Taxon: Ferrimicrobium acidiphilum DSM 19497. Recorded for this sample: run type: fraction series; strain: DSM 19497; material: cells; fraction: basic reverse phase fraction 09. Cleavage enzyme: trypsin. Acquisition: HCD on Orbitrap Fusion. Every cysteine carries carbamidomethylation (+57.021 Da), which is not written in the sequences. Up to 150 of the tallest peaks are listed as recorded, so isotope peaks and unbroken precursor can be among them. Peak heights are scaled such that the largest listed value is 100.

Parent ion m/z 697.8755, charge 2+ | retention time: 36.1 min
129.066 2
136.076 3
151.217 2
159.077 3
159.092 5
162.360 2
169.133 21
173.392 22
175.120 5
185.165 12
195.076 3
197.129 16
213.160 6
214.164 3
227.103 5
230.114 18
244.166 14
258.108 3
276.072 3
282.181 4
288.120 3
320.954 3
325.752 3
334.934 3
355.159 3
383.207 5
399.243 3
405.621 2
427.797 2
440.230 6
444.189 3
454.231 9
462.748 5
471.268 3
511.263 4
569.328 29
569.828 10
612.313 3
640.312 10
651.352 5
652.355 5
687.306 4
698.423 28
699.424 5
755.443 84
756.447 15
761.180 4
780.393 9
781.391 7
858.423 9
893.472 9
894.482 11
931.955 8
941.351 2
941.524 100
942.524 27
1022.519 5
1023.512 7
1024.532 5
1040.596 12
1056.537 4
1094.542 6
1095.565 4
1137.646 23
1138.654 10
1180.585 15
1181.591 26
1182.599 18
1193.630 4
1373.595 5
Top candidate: AGEPVWGPEILAR, 0.99
Elemental formula: C64H99N17O18; Matched intensity: 58%; Cleavages seen: 6 of 12; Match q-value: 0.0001; Precursor neutral mass: 1393.736 Da; Order not shown by the fragments: A1-G2, G7-A12
Ion assignments: b2 (129.07); immonium W (159.09); PV-CO internal (169.13); y1 (175.12); PV internal (197.13); EP internal (227.10); a3 (230.11); b3 (258.11); b4 (355.16); PVW internal (383.21); PVWG internal (440.23); b5 (454.23); y8-NH3++ (462.75); y8++ (471.27); y10++ (569.33); y10++ isotope (569.83); a6 (612.31); b6 (640.31); y7 (755.44); y7 isotope (756.45); y8 (941.52); y8 isotope (942.52); y9 (1040.60); y10 (1137.65); y10 isotope (1138.65)
Probably co-isolated: VLSAEIEALYER/2 at m/z 696.87, with b2 (213.16); y5 (651.35); y6 (780.39); y7 (893.47); y8 (1022.52); y10 (1180.59)